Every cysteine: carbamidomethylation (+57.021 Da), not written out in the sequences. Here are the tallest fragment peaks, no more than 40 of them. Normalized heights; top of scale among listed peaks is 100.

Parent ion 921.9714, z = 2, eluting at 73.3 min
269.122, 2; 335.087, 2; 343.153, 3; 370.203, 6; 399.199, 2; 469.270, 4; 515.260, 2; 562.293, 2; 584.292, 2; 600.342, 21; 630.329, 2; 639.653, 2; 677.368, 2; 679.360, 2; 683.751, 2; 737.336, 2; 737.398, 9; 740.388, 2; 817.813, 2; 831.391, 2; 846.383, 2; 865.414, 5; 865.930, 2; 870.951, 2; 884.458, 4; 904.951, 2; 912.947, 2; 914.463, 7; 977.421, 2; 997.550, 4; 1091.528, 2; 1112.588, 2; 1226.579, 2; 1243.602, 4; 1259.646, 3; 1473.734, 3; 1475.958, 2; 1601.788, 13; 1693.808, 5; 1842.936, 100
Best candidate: IQQVDFDLFHPSLQR
Chance of being right: 99%
Matched intensity: 79%
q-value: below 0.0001
Protein match: NADH dehydrogenase (ubiquinone) complex I, assembly factor 6 (NDUFAF6, A7YVD7)
Precursor neutral mass: 1841.928 Da
Fragment assignments:
| m/z | ion |
|---|---|
| 370.20 | b3+ |
| 469.27 | b4+ |
| 584.29 | b5+ |
| 600.34 | y5+ |
| 630.33 | y10++ |
| 737.40 | y6+ |
| 846.38 | b7+ |
| 865.41 | y14++ |
| 884.46 | y7+ |
| 912.95 | prec-H2O++ |
| 997.55 | y8+ |
| 1112.59 | y9+ |
| 1226.58 | b10-NH3+ |
| 1243.60 | b10+ |
| 1259.65 | y10+ |
| 1473.73 | y12+ |
| 1601.79 | y13+ |
| 1842.94 | prec+ |

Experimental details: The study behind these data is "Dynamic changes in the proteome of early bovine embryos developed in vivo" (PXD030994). Sampled organism(s): Bos taurus. Sample conditions: strain: Holstein (donor dams); material: pooled embryos; setting: developed in vivo; time: blastocyst. Proteolysis was carried out with trypsin. Recorded on timsTOF Pro.